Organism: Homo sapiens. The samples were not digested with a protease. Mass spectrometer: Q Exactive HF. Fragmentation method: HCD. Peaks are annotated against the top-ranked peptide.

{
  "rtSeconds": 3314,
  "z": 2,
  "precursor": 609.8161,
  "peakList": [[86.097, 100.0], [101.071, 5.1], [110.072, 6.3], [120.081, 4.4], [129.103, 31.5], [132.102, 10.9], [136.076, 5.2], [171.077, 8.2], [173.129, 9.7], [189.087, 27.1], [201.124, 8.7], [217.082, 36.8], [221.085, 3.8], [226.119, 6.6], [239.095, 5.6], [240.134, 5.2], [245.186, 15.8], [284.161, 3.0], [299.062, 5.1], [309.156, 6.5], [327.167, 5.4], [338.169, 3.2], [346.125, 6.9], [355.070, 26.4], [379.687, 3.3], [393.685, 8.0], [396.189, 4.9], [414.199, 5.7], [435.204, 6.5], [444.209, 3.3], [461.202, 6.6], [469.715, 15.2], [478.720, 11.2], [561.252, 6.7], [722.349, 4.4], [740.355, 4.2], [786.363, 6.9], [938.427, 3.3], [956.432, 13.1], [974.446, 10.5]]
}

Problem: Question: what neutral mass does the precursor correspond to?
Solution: 1217.618 Da, calculated as (m/z − 1.00728) × 2.

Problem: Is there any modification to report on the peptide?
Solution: No modifications to list.

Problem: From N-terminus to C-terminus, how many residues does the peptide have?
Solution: Residue count: 11.

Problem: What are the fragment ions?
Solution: 132.102 y1; 245.186 y2; 217.082 b2; 346.125 b3; 561.252 b5; 786.363 b7; 393.685 b7(2+); 444.209 b8(2+); 974.446 b9; 435.204 b8-18(2+); 956.432 b9-18; 478.720 b9-18(2+); 189.087 a2; 173.129 int(SI-28); 201.124 int(SI); 226.119 int(PQ); 309.156 int(PQT-18); 327.167 int(PQT); 414.199 int(SPQT); 86.097 imm. L/I; 101.071 imm. Q

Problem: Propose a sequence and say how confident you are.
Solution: SEEKSPQTSIL
Confidence in the match: confident, 99%

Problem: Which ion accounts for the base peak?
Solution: The peak at m/z 86.097 is the ion imm. L/I, which here means the immonium ion of leucine or isoleucine.